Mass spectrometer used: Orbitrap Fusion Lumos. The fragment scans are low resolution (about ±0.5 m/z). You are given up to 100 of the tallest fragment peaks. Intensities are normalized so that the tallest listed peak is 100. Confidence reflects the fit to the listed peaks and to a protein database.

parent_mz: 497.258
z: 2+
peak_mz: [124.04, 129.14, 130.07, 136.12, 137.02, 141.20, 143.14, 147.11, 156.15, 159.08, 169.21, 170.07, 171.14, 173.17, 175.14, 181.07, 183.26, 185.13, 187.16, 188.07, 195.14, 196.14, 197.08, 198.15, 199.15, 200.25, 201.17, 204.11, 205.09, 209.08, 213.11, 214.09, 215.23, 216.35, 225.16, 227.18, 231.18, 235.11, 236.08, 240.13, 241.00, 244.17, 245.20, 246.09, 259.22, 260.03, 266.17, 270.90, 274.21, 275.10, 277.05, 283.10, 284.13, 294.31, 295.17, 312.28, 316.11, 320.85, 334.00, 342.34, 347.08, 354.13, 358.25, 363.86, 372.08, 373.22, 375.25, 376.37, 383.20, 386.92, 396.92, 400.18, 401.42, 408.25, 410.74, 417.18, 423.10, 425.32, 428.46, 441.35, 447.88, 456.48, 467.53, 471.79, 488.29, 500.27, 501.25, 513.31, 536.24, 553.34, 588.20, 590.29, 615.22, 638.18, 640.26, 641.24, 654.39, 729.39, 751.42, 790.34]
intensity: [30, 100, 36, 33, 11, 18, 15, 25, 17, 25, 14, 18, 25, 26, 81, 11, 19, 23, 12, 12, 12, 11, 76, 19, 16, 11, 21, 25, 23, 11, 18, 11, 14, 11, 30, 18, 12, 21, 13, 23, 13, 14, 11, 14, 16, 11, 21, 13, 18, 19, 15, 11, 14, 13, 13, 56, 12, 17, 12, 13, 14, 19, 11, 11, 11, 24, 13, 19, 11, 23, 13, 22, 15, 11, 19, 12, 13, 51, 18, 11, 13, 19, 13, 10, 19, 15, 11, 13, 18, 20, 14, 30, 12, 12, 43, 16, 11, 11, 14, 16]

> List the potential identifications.
[Ammonia-loss]-QLESQLHR
Assignment confidence: firm
Runners-up: none

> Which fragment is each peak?
175.14,y1
197.08,a2
225.16,b2
295.17,y2-17
312.28,y2
354.13,b3
408.25,y3-17
425.32,y3
488.29,prec-18^2
553.34,y4
640.26,y5
641.24,y5 13C

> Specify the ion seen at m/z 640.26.
For m/z 640.26, the assignment is y5: the last 5 residues (SQLHR), charge 1+.

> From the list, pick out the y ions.
y1, y2, y3, y4 and y5.

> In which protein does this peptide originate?
Dystrophin (Dmd, P11531), residues 3578 to 3585.

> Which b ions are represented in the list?
b2 and b3.